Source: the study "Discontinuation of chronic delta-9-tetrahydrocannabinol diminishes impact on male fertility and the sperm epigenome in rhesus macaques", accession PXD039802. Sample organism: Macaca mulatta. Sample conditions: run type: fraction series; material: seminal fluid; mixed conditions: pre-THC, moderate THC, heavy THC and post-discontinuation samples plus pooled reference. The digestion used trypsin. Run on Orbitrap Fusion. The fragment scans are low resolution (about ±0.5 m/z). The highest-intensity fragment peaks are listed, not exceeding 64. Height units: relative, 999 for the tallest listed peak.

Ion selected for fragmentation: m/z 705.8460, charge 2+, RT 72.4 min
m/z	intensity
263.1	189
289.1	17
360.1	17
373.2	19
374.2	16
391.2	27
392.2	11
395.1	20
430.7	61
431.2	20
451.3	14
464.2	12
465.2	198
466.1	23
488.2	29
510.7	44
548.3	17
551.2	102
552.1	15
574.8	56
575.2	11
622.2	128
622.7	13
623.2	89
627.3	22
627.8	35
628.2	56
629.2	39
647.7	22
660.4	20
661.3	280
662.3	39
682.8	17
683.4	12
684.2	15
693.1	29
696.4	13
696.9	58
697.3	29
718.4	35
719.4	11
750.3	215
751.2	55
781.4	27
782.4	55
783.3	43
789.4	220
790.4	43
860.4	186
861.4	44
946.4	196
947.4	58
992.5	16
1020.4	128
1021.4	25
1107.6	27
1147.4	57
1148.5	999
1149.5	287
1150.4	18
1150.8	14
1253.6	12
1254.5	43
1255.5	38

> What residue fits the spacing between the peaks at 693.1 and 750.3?
Gap of 57.2 observed, consistent with residue mass 57.0 for glycine (G).

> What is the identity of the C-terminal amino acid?
Phenylalanine, F.

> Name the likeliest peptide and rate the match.
(tmtpro)-C(cam)PVGAAC(cam)QPF (99%)

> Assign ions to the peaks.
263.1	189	y2
289.1	17	unknown
360.1	17	unknown
373.2	19	unknown
374.2	16	unknown
391.2	27	y3
392.2	11	unknown
395.1	20	unknown
430.7	61	unknown
431.2	20	unknown
451.3	14	unknown
464.2	12	unknown
465.2	198	b1
466.1	23	b1 M+1
488.2	29	unknown
510.7	44	unknown
548.3	17	unknown
551.2	102	y4
552.1	15	y4 M+1
574.8	56	unknown
575.2	11	unknown
622.2	128	y5
622.7	13	unknown
623.2	89	unknown
627.3	22	unknown
627.8	35	unknown
628.2	56	unknown
629.2	39	unknown
647.7	22	unknown
660.4	20	unknown
661.3	280	b3
662.3	39	b3 M+1
682.8	17	unknown
683.4	12	unknown
684.2	15	unknown
693.1	29	y6
696.4	13	unknown
696.9	58	precursor-H2O²⁺
697.3	29	unknown
718.4	35	b4
719.4	11	b4 M+1
750.3	215	y7
751.2	55	y7 M+1
781.4	27	unknown
782.4	55	unknown
783.3	43	unknown
789.4	220	b5
790.4	43	b5 M+1
860.4	186	b6
861.4	44	b6 M+1
946.4	196	y9
947.4	58	y9 M+1
992.5	16	unknown
1020.4	128	b7
1021.4	25	b7 M+1
1107.6	27	unknown
1147.4	57	unknown
1148.5	999	b8
1149.5	287	b8 M+1
1150.4	18	unknown
1150.8	14	unknown
1253.6	12	unknown
1254.5	43	unknown
1255.5	38	unknown

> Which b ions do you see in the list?
b1, b3, b4, b5, b6, b7 and b8.